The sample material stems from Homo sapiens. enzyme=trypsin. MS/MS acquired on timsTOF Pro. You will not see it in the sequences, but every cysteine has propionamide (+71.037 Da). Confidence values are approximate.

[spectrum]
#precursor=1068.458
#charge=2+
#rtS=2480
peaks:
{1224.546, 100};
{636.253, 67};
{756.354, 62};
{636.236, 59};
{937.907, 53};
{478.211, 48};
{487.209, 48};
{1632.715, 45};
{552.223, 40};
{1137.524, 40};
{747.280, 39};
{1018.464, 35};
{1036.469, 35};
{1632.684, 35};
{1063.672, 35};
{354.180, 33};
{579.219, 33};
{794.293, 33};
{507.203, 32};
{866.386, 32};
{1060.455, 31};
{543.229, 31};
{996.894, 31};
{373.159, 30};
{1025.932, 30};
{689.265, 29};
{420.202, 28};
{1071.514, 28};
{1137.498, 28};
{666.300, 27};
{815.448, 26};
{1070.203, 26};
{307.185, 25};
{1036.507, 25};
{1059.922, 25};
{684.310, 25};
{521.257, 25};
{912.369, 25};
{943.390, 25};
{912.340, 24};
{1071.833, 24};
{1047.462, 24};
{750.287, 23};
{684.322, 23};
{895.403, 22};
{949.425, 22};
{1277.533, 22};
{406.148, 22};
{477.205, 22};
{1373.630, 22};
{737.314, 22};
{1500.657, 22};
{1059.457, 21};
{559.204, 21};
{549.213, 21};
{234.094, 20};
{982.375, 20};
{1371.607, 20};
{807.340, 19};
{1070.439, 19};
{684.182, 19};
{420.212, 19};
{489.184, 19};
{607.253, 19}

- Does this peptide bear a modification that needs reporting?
  No, there is none to report.

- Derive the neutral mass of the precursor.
  Result 2134.901 Da; calc: (m/z − 1.00728) × 2.

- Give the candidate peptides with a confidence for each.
  SCSGVMEFSTSGHAYTDTGK (confidence 99%)

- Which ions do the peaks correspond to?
  234.094 [a2], 420.212 [y4], 521.257 [y5], 636.253 [b6], 666.300 [y6-18], 684.322 [y6], 747.280 [b7-18], 807.340 [y15-18^2], 912.369 [b8], 937.907 [y18^2], 949.425 [y9], 1018.464 [y10-18], 1036.469 [y10], 1059.457 [p-18^2], 1059.922 [p-17^2], 1137.524 [y11], 1224.546 [y12], 1371.607 [y13], 1500.657 [y14]

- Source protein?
  Isoform 2 of Non-selective voltage-gated ion channel VDAC3 (VDAC3, Q9Y277-2), residues 35 to 54.

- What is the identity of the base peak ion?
  Peak at m/z 1224.546, assigned y12: the last 12 residues (STSGHAYTDTGK), charge 1+.

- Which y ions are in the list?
  y4, y5, y6, y9, y10, y11, y12, y13, y14 and y18.

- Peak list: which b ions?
  b6 and b8.